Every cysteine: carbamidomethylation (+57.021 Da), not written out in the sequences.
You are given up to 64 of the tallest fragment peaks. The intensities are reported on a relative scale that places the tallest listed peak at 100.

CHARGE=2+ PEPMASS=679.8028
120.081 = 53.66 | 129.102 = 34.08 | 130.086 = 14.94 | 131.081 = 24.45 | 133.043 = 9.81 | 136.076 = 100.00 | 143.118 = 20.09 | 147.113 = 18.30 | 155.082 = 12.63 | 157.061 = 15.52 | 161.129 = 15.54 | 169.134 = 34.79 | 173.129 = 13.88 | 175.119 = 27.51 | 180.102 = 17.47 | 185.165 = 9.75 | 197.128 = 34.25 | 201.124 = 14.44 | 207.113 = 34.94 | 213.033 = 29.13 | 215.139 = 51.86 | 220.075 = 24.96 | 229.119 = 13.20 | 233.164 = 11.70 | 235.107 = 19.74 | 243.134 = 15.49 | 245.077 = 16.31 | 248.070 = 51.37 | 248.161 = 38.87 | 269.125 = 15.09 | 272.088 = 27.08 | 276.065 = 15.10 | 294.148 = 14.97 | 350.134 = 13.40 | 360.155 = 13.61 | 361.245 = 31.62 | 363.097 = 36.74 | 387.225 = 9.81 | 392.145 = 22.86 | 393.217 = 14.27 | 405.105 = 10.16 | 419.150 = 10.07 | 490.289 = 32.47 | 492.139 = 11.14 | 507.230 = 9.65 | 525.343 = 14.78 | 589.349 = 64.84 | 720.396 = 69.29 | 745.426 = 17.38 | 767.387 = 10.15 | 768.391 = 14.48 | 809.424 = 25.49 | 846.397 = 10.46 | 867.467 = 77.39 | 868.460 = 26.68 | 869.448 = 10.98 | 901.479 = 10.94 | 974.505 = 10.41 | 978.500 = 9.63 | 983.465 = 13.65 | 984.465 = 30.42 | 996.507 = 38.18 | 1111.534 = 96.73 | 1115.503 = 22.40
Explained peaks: -
Shortlist: unknown

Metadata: The sample: organism: Metallosphaera javensis; material: whole cells; treatment: none (host monoculture). Protease for the digest: trypsin. Spectra from Orbitrap Exploris 480, fragmentation method HCD.